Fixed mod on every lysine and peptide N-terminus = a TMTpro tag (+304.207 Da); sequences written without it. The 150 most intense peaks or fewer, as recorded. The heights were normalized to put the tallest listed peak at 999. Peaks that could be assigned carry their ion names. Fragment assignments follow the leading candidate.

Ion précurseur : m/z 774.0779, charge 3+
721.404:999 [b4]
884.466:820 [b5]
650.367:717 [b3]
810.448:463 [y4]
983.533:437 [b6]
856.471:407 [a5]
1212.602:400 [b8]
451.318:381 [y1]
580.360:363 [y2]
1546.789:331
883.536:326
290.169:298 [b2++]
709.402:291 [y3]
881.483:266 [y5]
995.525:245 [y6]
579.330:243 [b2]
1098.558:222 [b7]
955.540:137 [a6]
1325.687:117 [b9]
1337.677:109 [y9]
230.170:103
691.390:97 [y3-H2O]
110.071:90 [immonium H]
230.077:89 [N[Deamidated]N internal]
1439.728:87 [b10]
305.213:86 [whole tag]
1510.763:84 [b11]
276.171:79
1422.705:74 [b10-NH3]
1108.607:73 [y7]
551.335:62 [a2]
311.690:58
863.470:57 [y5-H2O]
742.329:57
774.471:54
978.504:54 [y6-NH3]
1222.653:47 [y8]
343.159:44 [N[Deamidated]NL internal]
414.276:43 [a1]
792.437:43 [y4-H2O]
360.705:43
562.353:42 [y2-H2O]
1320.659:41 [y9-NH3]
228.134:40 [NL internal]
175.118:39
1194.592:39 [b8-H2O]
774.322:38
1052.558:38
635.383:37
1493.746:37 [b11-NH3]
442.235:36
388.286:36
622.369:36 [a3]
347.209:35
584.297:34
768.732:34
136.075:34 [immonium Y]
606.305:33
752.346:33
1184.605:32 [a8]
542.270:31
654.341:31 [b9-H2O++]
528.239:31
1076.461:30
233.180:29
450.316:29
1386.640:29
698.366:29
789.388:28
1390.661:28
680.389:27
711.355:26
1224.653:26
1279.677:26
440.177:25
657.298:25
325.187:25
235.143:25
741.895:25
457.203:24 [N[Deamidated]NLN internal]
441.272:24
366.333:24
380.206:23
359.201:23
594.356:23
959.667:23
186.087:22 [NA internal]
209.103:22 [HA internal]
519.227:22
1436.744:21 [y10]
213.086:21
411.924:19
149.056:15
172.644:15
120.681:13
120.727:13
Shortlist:
1) HHAAYVN[Deamidated]NLNATEEK, high
PTMs: deamidation on N7
Molecular formula: C89[13C]14H160N24[15N]4O32
Theoretical neutral mass: 2319.2105 Da
Error: +0.6 ppm
Intensity explained: 79%
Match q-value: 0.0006
Protein match: Superoxide dismutase [Mn], mitochondrial (Sod2, P09671)
Protein positions: 54-68
Precursor neutral mass: 2319.212 Da

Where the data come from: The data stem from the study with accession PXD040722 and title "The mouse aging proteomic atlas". The sample was obtained from Mus musculus. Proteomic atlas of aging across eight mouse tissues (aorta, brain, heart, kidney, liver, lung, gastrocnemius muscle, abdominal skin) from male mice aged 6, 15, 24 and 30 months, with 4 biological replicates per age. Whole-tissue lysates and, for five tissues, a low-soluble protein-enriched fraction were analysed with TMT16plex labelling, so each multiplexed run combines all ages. Experimental condition: strain: C57BL/6J; genotype: wild type; mixed in run: ages 6, 15, 24 and 30 months. Digestion enzyme: trypsin. Mass spectrometer: Orbitrap Fusion Lumos.